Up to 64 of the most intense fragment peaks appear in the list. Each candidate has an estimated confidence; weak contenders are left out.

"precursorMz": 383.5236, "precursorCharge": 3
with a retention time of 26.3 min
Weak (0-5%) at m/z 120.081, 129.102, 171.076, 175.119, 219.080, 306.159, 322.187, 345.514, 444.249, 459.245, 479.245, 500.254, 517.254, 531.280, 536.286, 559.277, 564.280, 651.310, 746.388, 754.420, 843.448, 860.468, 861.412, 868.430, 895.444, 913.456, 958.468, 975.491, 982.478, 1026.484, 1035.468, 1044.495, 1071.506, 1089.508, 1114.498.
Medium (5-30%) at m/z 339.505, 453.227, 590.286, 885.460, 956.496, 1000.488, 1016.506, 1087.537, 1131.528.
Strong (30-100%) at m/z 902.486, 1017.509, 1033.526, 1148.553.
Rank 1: DMRRHFRM (confident)
Mods: none | Formula: C47H77N19O11S2 | Calculated monoisotopic mass: 1147.5491 Da | Error: -0.1 ppm | Share of listed intensity explained: 52% | Bonds covered: 7 of 7 | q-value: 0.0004 | Protein match: RRP12-like protein (RRP12, Q5JTH9) | Measured neutral mass: 1147.549 Da | Order not fixed by the main ion series: none
Peaks accounted for: 120.081 [imm F], 219.080 [a2], 306.159 [y2], 444.249 [internal MRR], 453.227 [y3], 500.254 [b7^2], 531.280 [a4], 559.277 [b4], 590.286 [y4], 746.388 [y5], 885.460 [y6-NH3], 902.486 [y6], 982.478 [b7-NH3], 1016.506 [y7-NH3], 1033.526 [y7], 1148.553 [p]

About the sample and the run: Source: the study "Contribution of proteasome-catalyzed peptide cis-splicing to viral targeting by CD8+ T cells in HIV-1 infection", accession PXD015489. Species: Homo sapiens. No digest: the peptides were measured without adding a protease. Instrument for these spectra: Orbitrap Fusion Lumos.